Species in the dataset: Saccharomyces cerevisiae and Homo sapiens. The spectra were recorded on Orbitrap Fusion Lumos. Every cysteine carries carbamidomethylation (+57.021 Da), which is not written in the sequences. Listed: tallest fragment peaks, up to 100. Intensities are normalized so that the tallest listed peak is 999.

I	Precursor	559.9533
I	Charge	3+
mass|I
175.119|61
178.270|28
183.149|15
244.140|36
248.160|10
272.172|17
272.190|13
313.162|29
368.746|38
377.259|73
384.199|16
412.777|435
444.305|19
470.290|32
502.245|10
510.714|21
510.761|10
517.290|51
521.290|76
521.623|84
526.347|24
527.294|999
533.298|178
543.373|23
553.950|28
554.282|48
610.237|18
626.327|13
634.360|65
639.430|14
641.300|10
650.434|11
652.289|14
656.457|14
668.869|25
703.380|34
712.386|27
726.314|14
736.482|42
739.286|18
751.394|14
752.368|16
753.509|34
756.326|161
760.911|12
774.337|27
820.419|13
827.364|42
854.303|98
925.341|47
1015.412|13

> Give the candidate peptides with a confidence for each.
RSS[Phospho]AQEDAPIVIRR [0.95]

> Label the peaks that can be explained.
175.119: y1
244.140: b2
272.190: y4²⁺
313.162: b3-H3PO4
368.746: y6-NH3²⁺
377.259: y6²⁺
384.199: b4-H3PO4
412.777: y7²⁺
444.305: y3
470.290: y8²⁺
526.347: y4-NH3
527.294: precursor-H3PO4³⁺
543.373: y4
553.950: precursor-H2O³⁺
554.282: precursor-NH3³⁺
610.237: b5
634.360: y11²⁺
639.430: y5-NH3
641.300: b6-H3PO4
656.457: y5
668.869: y12-H3PO4²⁺
703.380: b13-H3PO4²⁺
712.386: y13-H3PO4²⁺
736.482: y6-NH3
752.368: b13²⁺
753.509: y6
756.326: b7-H3PO4
827.364: b8-H3PO4
854.303: b7
925.341: b8

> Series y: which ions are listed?
y1, y3, y4, y5, y6, y7, y8 and y11.

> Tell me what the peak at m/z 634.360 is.
m/z 634.360 corresponds to y11²⁺, i.e. the last 11 residues (AQEDAPIVIRR), charge 2+.

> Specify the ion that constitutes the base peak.
The ion observed at m/z 527.294 is precursor-H3PO4³⁺. It represents the whole peptide after loss of phosphoric acid.

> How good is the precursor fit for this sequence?
Calculation gives m/z 559.9526, hence an error of +1.3 ppm.